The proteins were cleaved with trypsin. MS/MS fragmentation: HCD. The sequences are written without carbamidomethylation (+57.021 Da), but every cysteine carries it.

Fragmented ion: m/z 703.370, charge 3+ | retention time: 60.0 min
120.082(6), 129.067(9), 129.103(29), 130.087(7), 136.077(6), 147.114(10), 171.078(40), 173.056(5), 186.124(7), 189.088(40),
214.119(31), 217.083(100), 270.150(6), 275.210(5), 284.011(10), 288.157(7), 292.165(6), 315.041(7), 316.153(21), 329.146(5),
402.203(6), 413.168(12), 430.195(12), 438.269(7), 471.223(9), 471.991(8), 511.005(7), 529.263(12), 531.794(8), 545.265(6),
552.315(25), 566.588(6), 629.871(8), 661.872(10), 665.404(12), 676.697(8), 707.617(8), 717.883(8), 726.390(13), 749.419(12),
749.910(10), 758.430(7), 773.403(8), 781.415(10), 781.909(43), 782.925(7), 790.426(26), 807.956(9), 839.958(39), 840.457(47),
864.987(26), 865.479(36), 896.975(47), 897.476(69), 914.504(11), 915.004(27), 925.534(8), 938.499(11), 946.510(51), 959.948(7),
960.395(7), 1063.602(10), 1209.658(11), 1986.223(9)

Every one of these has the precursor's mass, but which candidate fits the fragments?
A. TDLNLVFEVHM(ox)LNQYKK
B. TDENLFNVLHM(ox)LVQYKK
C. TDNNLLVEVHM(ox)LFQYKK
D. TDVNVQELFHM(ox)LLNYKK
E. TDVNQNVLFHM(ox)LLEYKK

TDVNVQELFHM(ox)LLNYKK, listed as D. b and y ions with a match: 5 for A, 8 for B, 6 for C, 18 for D and 9 for E.

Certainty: 0.99
Matched peaks: 120.082 is immonium F | 129.103 is y1-H2O | 130.087 is y1-NH3 | 136.077 is immonium Y | 147.114 is y1 | 186.124 is int(VN-CO) | 189.088 is a2 | 214.119 is int(VN) | 217.083 is b2 | 275.210 is y2 | 288.157 is a3 | 292.165 is int(YK) | 316.153 is b3 | 329.146 is int(DVN) | 402.203 is a4 | 413.168 is b4-NH3 | 430.195 is b4 | 438.269 is y3 | 471.223 is int(NVQE) | 529.263 is b5 | 531.794 is y8++ | 552.315 is y4 | 629.871 is y10-CH4SO++ | 661.872 is y10++ | 665.404 is y5 | 717.883 is y11-NH3++ | 726.390 is y11++ | 781.415 is y12-H2O++ | 781.909 is y12-NH3++ | 790.426 is y12++ | 807.956 is y13-CH4SO++ | 839.958 is y13++ | 840.457 is y13++ isotope | 896.975 is y14++ | 897.476 is y14++ isotope | 925.534 is y7 | 946.510 is y15++ | 1209.658 is y9